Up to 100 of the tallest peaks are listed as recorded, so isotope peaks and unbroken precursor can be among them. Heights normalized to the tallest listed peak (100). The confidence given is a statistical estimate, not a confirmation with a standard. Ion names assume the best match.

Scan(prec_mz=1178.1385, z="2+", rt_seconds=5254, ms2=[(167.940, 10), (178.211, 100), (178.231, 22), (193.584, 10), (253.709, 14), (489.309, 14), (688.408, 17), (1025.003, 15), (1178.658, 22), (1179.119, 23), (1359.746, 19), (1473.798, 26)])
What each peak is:
489.309 y4
688.408 y6
1359.746 y11
Candidate sequences:
1. AALQEELQLC(+57.02)K(+114.04)GLVQALQTK - 60%
Observed mass: 2354.262 Da

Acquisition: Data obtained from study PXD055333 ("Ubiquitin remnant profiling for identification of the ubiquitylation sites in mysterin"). Derived from Homo sapiens. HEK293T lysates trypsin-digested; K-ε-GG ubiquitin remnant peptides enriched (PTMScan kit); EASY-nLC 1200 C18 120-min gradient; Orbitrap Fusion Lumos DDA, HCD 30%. Sample conditions: strain: HEK293T; material: cells; extract: K-ε-GG ubiquitin remnant peptide enrichment. Cleaved with trypsin. Instrument: Orbitrap Fusion Lumos; fragmentation: HCD.